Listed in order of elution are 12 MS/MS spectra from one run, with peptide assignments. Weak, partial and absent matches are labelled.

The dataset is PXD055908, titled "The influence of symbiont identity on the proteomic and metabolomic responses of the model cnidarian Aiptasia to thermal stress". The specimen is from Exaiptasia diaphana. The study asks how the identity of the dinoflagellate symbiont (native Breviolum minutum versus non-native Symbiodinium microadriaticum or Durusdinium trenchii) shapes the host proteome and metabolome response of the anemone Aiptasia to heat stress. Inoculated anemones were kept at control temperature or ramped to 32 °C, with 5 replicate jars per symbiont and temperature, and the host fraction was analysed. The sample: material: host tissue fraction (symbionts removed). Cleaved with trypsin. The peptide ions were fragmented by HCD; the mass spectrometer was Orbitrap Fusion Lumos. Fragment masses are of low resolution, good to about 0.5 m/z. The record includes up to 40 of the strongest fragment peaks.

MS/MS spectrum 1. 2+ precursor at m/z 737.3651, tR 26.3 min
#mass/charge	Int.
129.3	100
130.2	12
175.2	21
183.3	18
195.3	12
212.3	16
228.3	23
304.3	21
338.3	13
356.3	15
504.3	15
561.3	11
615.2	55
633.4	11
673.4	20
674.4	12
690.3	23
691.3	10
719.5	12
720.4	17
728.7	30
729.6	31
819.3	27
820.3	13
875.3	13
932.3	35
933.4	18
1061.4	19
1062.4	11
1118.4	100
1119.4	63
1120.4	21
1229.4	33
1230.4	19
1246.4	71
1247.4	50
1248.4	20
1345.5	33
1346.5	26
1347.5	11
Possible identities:
1) KVQGELE[Carbamidomethyl]EAEER - unlikely
2) KVQGELEE[Carbamidomethyl]AEER - unlikely
3) KVQGELEEAE[Carbamidomethyl]ER - unlikely
The peaks do not settle the modification site.
Neutral mass: 1472.716 Da
Peaks accounted for (top candidate): 175.2 [y1], 228.3 [b2], 304.3 [y2], 338.3 [b3-H2O], 356.3 [b3], 504.3 [y4], 615.2 [y5-H2O or y10-H2O++], 633.4 [y5], 673.4 [y11++], 728.7 [prec-H2O++], 819.3 [y6], 820.3 [y6 13C], 932.3 [y7], 933.4 [y7 13C], 1061.4 [y8], 1062.4 [y8 13C], 1118.4 [y9], 1119.4 [y9 13C], 1246.4 [y10], 1247.4 [y10 13C], 1345.5 [y11], 1346.5 [y11 13C]

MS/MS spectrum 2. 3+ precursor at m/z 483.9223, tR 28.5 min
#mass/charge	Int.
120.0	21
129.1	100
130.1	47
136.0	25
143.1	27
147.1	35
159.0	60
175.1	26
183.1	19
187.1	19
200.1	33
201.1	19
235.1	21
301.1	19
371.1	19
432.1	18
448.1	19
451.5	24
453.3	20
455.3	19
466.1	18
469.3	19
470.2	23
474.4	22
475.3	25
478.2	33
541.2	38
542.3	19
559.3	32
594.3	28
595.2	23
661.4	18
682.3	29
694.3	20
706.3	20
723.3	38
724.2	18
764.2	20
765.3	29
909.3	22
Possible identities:
1) KAQAAAWED[Carbamidomethyl]KFK - possible
2) KAQAAAWEDK[Carbamidomethyl]FK - unlikely
The peaks do not settle the modification site.
Neutral mass: 1448.745 Da
Peaks accounted for (top candidate): 120.0 [immonium F], 129.1 [y1-H2O], 147.1 [y1], 159.0 [immonium W], 183.1 [b2-NH3], 200.1 [b2], 371.1 [a4], 455.3 [y6++], 470.2 [b5], 478.2 [prec-H2O+++], 541.2 [b6], 594.3 [y4], 661.4 [y11++], 706.3 [y5-NH3], 723.3 [y5], 724.2 [y5 13C], 909.3 [y6]

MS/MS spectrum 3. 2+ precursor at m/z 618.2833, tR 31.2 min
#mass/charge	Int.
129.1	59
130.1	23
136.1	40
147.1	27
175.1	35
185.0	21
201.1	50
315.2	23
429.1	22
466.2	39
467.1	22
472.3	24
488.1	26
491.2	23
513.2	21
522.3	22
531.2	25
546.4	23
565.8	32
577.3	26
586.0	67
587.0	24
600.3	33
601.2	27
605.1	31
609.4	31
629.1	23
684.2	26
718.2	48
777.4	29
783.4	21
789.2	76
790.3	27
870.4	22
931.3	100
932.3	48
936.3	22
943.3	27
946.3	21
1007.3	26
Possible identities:
1) EVAM[Oxidation]ALDEE[Carbamidomethyl]R - unlikely
2) EVAM[Oxidation]ALDE[Carbamidomethyl]ER - unlikely
3) EVAM[Oxidation]ALD[Carbamidomethyl]EER - unlikely
The peaks do not settle the modification site.
Neutral mass: 1234.552 Da
Peaks accounted for (top candidate): 175.1 [y1], 201.1 [a2], 429.1 [b4-H2O], 605.1 [y4], 609.4 [prec-H2O++], 718.2 [y5], 789.2 [y6], 790.3 [y6 13C], 936.3 [y7], 1007.3 [y8]

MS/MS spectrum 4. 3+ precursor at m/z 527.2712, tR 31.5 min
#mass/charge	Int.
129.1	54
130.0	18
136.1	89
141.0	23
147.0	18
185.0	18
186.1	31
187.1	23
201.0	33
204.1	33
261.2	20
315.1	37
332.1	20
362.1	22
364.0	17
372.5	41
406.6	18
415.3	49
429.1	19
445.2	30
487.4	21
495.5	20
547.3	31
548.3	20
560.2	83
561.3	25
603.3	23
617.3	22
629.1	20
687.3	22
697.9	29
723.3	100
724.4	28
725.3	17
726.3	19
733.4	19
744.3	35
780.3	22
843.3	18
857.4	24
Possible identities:
1) [Carbamidomethyl]-KKAEDDLYDLQGK - possible
2) KKAE[Carbamidomethyl]DDLYDLQGK - unlikely
3) KKAED[Carbamidomethyl]DLYDLQGK - unlikely
4) KKAEDD[Carbamidomethyl]LYDLQGK - unlikely
The peaks do not settle the modification site.
Neutral mass: 1578.792 Da
Peaks accounted for (top candidate): 129.1 [y1-H2O], 136.1 [immonium Y], 147.0 [y1], 186.1 [b1], 204.1 [y2], 315.1 [b5++ or y3-NH3], 332.1 [y3], 362.1 [y6++], 372.5 [b6++], 429.1 [b7++], 445.2 [y4], 560.2 [y5], 561.3 [y5 13C], 629.1 [b5], 697.9 [y12++], 723.3 [y6], 724.4 [y6 13C], 726.3 [b6-H2O], 744.3 [b6], 857.4 [b7]

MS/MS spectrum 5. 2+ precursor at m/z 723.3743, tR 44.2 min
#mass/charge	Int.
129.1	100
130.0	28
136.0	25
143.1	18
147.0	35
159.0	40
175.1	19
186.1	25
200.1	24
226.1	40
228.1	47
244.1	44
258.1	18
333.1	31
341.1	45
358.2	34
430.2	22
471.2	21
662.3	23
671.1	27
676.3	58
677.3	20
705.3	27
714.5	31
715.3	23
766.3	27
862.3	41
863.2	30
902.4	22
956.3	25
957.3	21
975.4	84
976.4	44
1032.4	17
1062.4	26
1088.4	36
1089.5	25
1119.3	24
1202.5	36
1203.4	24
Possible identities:
1) DKNILE[Carbamidomethyl]GQSAWK - likely
Neutral mass: 1444.734 Da
Peaks accounted for: 129.1 [y1-H2O], 147.0 [y1], 159.0 [immonium W], 226.1 [b2-H2O], 244.1 [b2], 333.1 [y2], 341.1 [b3-NH3], 358.2 [b3], 471.2 [b4], 676.3 [y6], 677.3 [y6 13C], 714.5 [prec-H2O++], 862.3 [y7], 863.2 [y7 13C], 975.4 [y8], 976.4 [y8 13C], 1088.4 [y9], 1089.5 [y9 13C], 1202.5 [y10], 1203.4 [y10 13C]

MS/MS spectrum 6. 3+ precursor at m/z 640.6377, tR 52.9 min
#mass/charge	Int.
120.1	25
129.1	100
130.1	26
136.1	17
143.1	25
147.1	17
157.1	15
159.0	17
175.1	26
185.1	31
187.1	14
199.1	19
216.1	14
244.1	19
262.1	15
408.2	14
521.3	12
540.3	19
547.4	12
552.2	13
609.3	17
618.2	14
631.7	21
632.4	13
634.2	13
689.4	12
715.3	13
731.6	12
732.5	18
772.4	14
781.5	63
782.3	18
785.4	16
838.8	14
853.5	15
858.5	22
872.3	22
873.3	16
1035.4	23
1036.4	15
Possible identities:
1) [Carbamidomethyl]-VSDPSDGGLYSC[Carbamidomethyl]HLISR - probable
Calculated monoisotopic mass: 1918.8843 Da; Neutral mass: 1918.891 Da
Peaks accounted for: 129.1 [a1], 136.1 [immonium Y], 157.1 [b1], 175.1 [y1], 216.1 [a2], 244.1 [b2], 262.1 [y2], 521.3 [y14+++], 631.7 [y11++], 689.4 [y12++], 715.3 [b7], 772.4 [b8 or y14-H2O++], 781.5 [y14++], 785.4 [y6], 838.8 [y15++], 872.3 [y7], 1035.4 [y8], 1036.4 [y8 13C]

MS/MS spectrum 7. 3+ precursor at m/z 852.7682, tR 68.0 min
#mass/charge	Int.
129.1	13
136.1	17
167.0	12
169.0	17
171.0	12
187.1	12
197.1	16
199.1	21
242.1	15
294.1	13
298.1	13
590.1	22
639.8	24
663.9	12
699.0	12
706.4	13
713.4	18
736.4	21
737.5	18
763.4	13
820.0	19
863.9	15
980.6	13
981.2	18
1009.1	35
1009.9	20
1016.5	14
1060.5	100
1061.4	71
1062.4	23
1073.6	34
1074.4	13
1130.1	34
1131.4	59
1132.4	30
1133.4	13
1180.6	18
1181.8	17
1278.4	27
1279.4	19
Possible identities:
1) VPTLEGSDVSVH[Carbamidomethyl]FAPGAVYVNNAR - unlikely
2) VPTLEGSD[Carbamidomethyl]VSVHFAPGAVYVNNAR - unlikely
The peaks do not settle the modification site.
Neutral mass: 2555.283 Da
Peaks accounted for (top candidate): 136.1 [immonium Y], 169.0 [a2], 197.1 [b2], 298.1 [b3], 639.8 [y12++ or b12++], 713.4 [b13++], 736.4 [y6], 820.0 [y23+++], 980.6 [y18++], 1009.1 [y19++], 1060.5 [y10], 1061.4 [y10 13C], 1073.6 [y20++], 1130.1 [y21++], 1131.4 [y11], 1132.4 [y11 13C], 1180.6 [y22++], 1278.4 [y12 or b12]

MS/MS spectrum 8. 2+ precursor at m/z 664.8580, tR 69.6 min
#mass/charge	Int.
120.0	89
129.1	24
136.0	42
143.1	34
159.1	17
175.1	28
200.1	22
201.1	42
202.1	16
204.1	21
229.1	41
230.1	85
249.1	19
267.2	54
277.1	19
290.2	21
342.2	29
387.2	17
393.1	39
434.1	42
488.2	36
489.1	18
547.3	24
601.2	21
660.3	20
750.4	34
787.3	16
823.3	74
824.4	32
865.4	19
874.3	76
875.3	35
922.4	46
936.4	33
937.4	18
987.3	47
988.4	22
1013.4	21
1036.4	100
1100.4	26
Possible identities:
1) DILLSE[Carbamidomethyl]LPTDR - probable
Calculated monoisotopic mass: 1327.6983 Da; Neutral mass: 1327.701 Da
Peaks accounted for: 175.1 [y1], 201.1 [a2], 229.1 [b2], 290.2 [y2], 342.2 [b3], 488.2 [y4], 601.2 [y5], 787.3 [y6], 874.3 [y7], 875.3 [y7 13C], 987.3 [y8], 988.4 [y8 13C], 1100.4 [y9]

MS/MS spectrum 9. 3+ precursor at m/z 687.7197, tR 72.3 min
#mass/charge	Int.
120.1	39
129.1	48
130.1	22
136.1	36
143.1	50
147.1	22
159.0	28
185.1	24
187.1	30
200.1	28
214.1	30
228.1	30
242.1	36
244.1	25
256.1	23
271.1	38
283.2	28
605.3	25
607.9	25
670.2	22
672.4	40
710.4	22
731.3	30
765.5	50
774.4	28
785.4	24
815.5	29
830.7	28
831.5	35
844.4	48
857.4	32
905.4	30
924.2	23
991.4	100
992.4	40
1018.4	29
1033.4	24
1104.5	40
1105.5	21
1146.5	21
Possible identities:
1) GGVSVIQTGDFDVIGVQIKK isolated at M+1 - probable
Calculated monoisotopic mass: 2059.1314 Da; Neutral mass: 2060.137 Da (M+1 peak)
Peaks accounted for: 120.1 [immonium F], 129.1 [y1-H2O], 147.1 [y1], 214.1 [b3], 283.2 [b4-H2O], 672.4 [y6], 710.4 [y13++], 774.4 [y14++], 785.4 [y7], 924.2 [y17++], 1146.5 [y10]

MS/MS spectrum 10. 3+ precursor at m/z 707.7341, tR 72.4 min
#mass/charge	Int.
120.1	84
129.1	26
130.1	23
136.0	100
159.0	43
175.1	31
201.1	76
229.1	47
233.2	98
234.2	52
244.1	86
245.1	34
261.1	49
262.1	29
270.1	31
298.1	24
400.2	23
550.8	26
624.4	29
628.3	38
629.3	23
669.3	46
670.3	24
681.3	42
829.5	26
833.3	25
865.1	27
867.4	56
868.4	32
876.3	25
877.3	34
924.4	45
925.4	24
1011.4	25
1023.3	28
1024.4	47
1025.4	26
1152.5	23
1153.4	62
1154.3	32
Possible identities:
1) KD[Carbamidomethyl]VLVITGGAWGPTPAAAALR - unlikely
Neutral mass: 2120.180 Da
Peaks accounted for: 159.0 [immonium W], 175.1 [y1], 270.1 [y2-H2O], 400.2 [b3], 628.3 [b12++], 669.3 [y7], 670.3 [y7 13C], 867.4 [y9], 868.4 [y9 13C], 924.4 [y10], 925.4 [y10 13C], 1011.4 [b10]

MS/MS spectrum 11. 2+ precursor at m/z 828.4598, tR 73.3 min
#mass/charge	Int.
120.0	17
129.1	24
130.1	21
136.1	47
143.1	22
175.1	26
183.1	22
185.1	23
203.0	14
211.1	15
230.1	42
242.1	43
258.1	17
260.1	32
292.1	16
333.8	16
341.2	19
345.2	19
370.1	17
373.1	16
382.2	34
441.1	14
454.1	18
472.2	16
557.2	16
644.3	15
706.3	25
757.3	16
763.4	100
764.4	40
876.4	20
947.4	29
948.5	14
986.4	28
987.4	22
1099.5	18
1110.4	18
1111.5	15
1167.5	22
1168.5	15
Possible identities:
1) KTELPASEPASTLRR - likely
Neutral mass: 1654.905 Da
Peaks accounted for: 175.1 [y1], 230.1 [b2], 341.2 [b3-H2O], 454.1 [b4-H2O], 472.2 [b4]

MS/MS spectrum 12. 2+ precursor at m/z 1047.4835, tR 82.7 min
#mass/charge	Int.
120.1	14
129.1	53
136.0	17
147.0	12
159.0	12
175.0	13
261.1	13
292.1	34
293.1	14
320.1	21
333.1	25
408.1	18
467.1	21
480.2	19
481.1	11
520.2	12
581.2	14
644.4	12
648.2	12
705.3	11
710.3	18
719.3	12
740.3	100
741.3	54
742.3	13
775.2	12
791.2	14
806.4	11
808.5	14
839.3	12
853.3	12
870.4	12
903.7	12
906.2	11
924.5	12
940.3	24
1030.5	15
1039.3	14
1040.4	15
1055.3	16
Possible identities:
1) [Carbamidomethyl]-VYM[Oxidation]NEETDVSIPYFWK - likely
Neutral mass: 2092.952 Da
Peaks accounted for: 120.1 [immonium F], 129.1 [a1], 136.0 [immonium Y], 147.0 [y1], 159.0 [immonium W], 292.1 [a2], 320.1 [b2], 333.1 [y2], 467.1 [b3], 480.2 [y3], 520.2 [y8++], 581.2 [b4], 710.3 [b5], 740.3 [y5], 741.3 [y5 13C], 839.3 [b6], 853.3 [y6], 940.3 [b7 or y7], 1055.3 [b8]